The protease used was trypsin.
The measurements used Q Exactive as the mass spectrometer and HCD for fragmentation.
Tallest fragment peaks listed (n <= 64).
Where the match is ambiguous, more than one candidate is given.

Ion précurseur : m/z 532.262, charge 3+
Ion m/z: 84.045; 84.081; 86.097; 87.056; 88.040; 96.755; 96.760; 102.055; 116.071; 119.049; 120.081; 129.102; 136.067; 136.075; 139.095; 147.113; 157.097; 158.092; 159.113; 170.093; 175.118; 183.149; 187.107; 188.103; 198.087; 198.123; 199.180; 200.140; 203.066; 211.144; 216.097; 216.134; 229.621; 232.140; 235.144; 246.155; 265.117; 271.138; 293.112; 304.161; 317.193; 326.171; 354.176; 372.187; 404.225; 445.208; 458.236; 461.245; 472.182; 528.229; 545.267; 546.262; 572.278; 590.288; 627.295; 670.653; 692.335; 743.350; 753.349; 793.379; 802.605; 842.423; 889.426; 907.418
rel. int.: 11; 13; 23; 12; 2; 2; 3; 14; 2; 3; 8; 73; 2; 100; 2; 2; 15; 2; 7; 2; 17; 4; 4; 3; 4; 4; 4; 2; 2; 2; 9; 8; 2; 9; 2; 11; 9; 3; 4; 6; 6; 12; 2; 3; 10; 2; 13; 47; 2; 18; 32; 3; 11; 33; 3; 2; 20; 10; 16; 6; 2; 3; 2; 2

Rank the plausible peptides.
SKPLDSDVYEGSAAR
Chance of being right: 99%
Other contenders: nothing close

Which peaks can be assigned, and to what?
m/z 84.045: immonium E-H2O
m/z 84.081: immonium K-NH3
m/z 86.097: immonium L/I
m/z 88.040: immonium D
m/z 102.055: immonium E
m/z 136.075: immonium Y
m/z 157.097: b3 2+
m/z 158.092: y1-NH3
m/z 175.118: y1
m/z 183.149: int(PL-CO)
m/z 198.087: int(GSA-H2O)
m/z 198.123: b2-H2O
m/z 203.066: int(DS)
m/z 211.144: int(PL)
m/z 216.097: int(GSA)
m/z 216.134: b2
m/z 246.155: y2
m/z 265.117: int(YE-CO)
m/z 293.112: int(YE)
m/z 317.193: y3
m/z 326.171: int(PLD)
m/z 404.225: y4
m/z 461.245: y5
m/z 528.229: int(PLDSD)
m/z 572.278: y6-H2O
m/z 590.288: y6
m/z 627.295: int(PLDSDV)
m/z 743.350: b7
m/z 753.349: y7
m/z 842.423: b8

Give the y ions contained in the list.
y1, y2, y3, y4, y5, y6 and y7.

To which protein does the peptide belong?
Myosin light chain kinase, smooth muscle (TRIADDRAFT_22755, B3RRX3, Trichoplax adhaerens), residues 593 to 607.

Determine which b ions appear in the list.
b2, b3, b7 and b8.